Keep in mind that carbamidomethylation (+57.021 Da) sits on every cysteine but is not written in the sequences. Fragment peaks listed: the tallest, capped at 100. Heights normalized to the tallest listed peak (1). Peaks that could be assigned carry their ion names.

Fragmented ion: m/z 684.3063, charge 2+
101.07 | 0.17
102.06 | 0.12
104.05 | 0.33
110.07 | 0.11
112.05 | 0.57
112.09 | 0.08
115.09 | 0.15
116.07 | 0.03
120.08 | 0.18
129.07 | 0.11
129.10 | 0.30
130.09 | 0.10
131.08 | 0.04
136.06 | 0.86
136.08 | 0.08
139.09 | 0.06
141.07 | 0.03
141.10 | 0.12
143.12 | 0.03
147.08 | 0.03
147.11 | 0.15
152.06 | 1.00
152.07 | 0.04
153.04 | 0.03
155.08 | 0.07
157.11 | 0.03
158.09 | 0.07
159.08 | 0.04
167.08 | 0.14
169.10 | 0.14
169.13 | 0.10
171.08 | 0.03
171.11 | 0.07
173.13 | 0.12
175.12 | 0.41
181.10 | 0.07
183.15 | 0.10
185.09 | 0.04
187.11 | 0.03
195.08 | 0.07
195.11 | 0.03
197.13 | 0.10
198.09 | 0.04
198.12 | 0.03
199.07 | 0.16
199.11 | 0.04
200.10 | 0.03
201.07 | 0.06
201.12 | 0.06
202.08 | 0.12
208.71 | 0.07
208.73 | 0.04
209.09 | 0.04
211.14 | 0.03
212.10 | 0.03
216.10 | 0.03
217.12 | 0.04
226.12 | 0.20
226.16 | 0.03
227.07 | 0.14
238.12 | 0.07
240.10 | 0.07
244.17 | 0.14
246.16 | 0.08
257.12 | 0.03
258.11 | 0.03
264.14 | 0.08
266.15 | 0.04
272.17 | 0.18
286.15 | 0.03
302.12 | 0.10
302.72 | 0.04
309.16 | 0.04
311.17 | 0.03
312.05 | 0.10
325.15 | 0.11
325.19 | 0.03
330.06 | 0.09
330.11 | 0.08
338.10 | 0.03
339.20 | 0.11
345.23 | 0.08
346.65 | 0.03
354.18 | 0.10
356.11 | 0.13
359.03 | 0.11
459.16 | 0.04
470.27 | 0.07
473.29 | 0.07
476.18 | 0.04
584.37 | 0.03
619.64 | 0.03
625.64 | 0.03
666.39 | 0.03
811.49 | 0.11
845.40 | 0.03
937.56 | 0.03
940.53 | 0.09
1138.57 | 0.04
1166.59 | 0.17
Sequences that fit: unknown

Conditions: The sample was taken from Neurospora crassa. The experiment used Q Exactive as its mass spectrometer.